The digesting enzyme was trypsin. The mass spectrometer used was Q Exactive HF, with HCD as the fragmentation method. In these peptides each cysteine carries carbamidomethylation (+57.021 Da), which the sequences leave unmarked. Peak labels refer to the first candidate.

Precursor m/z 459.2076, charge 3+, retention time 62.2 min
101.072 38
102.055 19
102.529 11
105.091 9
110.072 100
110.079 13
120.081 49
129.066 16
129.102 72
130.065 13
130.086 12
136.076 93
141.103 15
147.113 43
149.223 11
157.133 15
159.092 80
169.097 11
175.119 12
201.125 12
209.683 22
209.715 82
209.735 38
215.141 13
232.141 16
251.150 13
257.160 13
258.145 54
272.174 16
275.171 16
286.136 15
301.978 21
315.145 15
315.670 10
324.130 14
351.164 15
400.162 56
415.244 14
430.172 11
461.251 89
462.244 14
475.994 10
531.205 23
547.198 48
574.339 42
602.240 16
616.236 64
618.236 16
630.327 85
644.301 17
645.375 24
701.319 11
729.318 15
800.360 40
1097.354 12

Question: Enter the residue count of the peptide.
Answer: It contains 11 residues.

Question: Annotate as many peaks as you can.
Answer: 101.072: imm. Q; 102.055: imm. E; 110.072: imm. H; 120.081: imm. F; 129.102: y1-H2O; 130.086: y1-NH3; 147.113: y1; 159.092: imm. W; 258.145: y2-H2O; 315.670: y5^2+; 400.162: b3; 547.198: b4; 618.236: b5; 630.327: y5

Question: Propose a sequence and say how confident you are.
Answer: HFDM[Oxidation]AQPAWEK (0.98)

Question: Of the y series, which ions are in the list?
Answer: y1 and y5.

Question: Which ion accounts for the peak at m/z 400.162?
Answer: The peak at m/z 400.162 comes from b3, that is, the first 3 residues (HFD), charge 1+.

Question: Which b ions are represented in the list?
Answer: b3, b4 and b5.